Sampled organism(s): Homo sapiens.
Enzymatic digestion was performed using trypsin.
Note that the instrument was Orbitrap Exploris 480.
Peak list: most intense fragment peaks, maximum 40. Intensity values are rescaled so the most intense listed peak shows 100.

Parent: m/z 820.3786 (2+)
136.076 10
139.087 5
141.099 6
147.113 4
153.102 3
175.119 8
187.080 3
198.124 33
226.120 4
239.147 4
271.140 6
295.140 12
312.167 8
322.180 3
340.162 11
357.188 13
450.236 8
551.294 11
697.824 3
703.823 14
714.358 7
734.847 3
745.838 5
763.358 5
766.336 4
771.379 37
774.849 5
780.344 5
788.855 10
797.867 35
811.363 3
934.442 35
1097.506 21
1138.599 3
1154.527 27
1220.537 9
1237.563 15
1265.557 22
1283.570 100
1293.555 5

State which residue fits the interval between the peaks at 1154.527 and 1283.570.
The residue mass of glutamate (E) is 129.043, which matches the gap of 129.043.

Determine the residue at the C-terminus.
R, arginine.

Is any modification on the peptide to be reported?
No.

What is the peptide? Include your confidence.
NNKEGYYGYTGAFR
Confidence: very strong

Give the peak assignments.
[(136.076, "immonium Y"), (175.119, "y1+"), (340.162, "b3-NH3+"), (357.188, "b3+"), (551.294, "y5+"), (697.824, "y12-NH3++"), (714.358, "y6+"), (763.358, "y13++"), (771.379, "y7+"), (934.442, "y8+"), (1097.506, "y9+"), (1154.527, "y10+"), (1265.557, "y11-H2O+"), (1283.570, "y11+")]

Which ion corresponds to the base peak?
The peak at m/z 1283.570 comes from y11+, that is, the last 11 residues (EGYYGYTGAFR), charge 1+.